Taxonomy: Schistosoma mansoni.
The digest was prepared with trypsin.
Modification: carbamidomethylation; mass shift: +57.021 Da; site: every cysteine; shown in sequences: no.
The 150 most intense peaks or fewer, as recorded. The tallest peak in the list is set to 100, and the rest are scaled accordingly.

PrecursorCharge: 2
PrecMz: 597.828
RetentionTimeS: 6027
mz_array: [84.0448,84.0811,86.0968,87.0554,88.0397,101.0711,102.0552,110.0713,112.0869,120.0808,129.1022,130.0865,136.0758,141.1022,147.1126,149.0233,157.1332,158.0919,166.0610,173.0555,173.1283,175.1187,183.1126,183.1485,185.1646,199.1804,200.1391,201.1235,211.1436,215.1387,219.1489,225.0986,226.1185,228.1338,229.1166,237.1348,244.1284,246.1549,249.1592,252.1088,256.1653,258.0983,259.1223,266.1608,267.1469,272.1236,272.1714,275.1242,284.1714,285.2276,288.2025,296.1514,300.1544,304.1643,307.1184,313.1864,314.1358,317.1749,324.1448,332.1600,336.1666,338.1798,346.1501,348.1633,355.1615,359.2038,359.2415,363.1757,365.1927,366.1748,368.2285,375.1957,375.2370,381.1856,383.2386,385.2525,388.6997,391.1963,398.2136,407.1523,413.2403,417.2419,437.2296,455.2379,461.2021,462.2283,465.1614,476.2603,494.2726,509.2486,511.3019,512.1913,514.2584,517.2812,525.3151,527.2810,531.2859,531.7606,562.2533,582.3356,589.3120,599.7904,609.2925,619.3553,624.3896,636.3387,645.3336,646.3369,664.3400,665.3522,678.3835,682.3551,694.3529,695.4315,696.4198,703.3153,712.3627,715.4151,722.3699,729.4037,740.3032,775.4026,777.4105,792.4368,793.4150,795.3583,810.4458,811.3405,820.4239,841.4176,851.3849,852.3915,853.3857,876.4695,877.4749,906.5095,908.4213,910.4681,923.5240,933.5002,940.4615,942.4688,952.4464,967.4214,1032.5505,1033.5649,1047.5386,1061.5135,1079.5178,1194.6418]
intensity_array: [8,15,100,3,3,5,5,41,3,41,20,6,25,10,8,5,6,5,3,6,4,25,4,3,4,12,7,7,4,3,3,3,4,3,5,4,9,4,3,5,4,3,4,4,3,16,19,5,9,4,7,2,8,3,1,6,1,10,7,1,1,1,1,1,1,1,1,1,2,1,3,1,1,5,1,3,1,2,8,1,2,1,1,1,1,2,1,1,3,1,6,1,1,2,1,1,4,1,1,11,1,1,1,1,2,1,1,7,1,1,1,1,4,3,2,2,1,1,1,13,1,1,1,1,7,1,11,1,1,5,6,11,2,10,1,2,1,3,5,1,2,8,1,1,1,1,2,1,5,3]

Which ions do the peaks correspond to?
147.1126 (y1); 284.1714 (y2); 398.2136 (y3); 511.3019 (y4); 810.4458 (y7); 923.5240 (y8); 173.0555 (b2); 272.1236 (b3); 129.1022 (y1-H2O); 130.0865 (y1-NH3); 266.1608 (y2-H2O); 267.1469 (y2-NH3); 381.1856 (y3-NH3); 494.2726 (y4-NH3); 792.4368 (y7-H2O); 793.4150 (y7-NH3); 906.5095 (y8-NH3); 88.0397 (a1); 244.1284 (a3); 589.3120 (precursor-NH3++); 1194.6418 (precursor); 300.1544 (int(IDA)); 365.1927 (int(INH)); 413.2403 (int(IDAI)); 84.0811 (K-NH3 immonium); 86.0968 (L/I immonium); 87.0554 (N immonium); 110.0713 (H immonium)

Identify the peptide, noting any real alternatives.
DGVIDAIINHK (near certain, 99%)

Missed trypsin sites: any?
No missed cleavages.